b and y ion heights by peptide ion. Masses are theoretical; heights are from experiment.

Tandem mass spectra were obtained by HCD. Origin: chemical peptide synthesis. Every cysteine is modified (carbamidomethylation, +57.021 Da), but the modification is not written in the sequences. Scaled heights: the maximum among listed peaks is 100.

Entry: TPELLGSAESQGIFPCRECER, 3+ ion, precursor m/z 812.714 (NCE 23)
* "175.119","2" "y1"
* "199.108","6" "b2"
* "328.150","9" "b3"
* "441.234","15" "b4"
* "554.318","12" "b5"
* "577.247","3" "y8++"
* "611.340","2" "b6"
* "662.300","2" "y10++"
* "698.372","2" "b7"
* "726.330","2" "y11++"
* "769.846","7" "y12++"
* "834.367","10" "y13++"
* "869.885","9" "y14++"
* "898.452","2" "b9"
* "913.401","17" "y15++"
* "941.912","100" "y16++"
* "998.454","51" "y17++"
* "1054.996","16" "y18++"
* "1119.518","16" "y19++"
* "1131.512","2" "b20++"

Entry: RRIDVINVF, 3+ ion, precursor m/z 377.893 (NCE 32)
* "166.086","60" "y1"
* "265.155","9" "y2"
* "271.164","100" "b4++"
* "320.698","20" "b5++"
* "377.240","24" "b6++"
* "434.262","77" "b7++"
* "867.516","7" "b7"

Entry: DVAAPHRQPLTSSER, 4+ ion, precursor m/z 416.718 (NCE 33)
* "175.119","28" "y1"
* "215.103","11" "b2"
* "286.140","4" "b3"
* "304.162","6" "y2"
* "391.194","13" "y3"
* "395.209","2" "y7++"
* "396.216","3" "b11+++"
* "404.214","14" "y10+++"
* "425.226","2" "b12+++"
* "436.565","67" "y11+++"
* "454.237","3" "b13+++"
* "459.238","1" "y8++"
* "460.244","7" "y12+++"
* "478.226","35" "y4"
* "483.923","3" "y13+++"
* "537.289","25" "y9++"
* "579.273","63" "y5"
* "605.818","66" "y10++"
* "637.336","2" "b12++"
* "654.344","100" "y11++"
* "689.863","6" "y12++"
* "692.357","6" "y6"
* "725.381","3" "y13++"
* "789.410","11" "y7"
* "917.469","4" "y8"

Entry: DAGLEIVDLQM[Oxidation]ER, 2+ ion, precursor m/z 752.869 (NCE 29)
* "175.119","8" "y1"
* "187.071","18" "b2"
* "244.093","99" "b3"
* "304.162","6" "y2"
* "357.177","39" "b4"
* "451.197","14" "y3"
* "453.721","2" "y7++"
* "486.219","60" "b5"
* "510.263","3" "y8++"
* "574.784","2" "y9++"
* "579.255","23" "y4"
* "599.304","23" "b6"
* "631.326","1" "y10++"
* "692.340","30" "y5"
* "698.372","5" "b7"
* "807.367","74" "y6"
* "813.399","3" "b8"
* "906.435","100" "y7"
* "926.483","1" "b9"
* "1019.519","63" "y8"
* "1148.562","58" "y9"
* "1261.646","2" "y10"
* "1318.667","3" "y11"

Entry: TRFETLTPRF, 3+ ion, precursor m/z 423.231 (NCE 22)
* "166.086","6" "y1"
* "210.124","8" "y3++"
* "258.156","3" "b2"
* "260.648","11" "y4++"
* "267.637","3" "b4++"
* "317.190","2" "y5++"
* "318.161","8" "b5++"
* "322.187","1" "y2"
* "374.703","4" "b6++"
* "405.224","3" "b3"
* "419.240","100" "y3"
* "425.227","19" "b7++"
* "520.288","78" "y4"
* "534.267","19" "b4"
* "551.804","3" "b9++"
* "633.372","13" "y5"
* "635.315","55" "b5"
* "734.420","3" "y6"
* "748.399","37" "b6"
* "849.446","3" "b7"

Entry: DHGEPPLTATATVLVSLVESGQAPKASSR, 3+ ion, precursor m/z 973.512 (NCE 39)
* "175.119","36" "y1"
* "253.093","100" "b2"
* "262.151","6" "y2"
* "310.115","58" "b3"
* "323.188","6" "y6++"
* "349.183","11" "y3"
* "358.706","5" "y7++"
* "420.220","19" "y4"
* "424.201","8" "b8++"
* "439.157","55" "b4"
* "459.719","12" "b9++"
* "510.243","29" "b10++"
* "536.210","11" "b5"
* "559.283","8" "y11++"
* "596.286","19" "b12++"
* "645.368","55" "y6"
* "645.820","6" "b13++"
* "702.362","8" "b14++"
* "716.405","22" "y7"
* "746.347","21" "b7"
* "844.464","10" "y8"
* "847.394","13" "b8"
* "901.485","36" "y9"
* "901.488","36" "b18++"
* "918.432","20" "b9"
* "988.517","50" "y10"
* "1090.516","6" "b11"
* "1117.560","58" "y11"
* "1191.564","8" "b12"
* "1216.628","49" "y12"
* "1240.690","8" "y25++"
* "1290.632","8" "b13"
* "1329.712","15" "y13"
* "1416.744","54" "y14"
* "1515.812","25" "y15"
* "1628.897","16" "y16"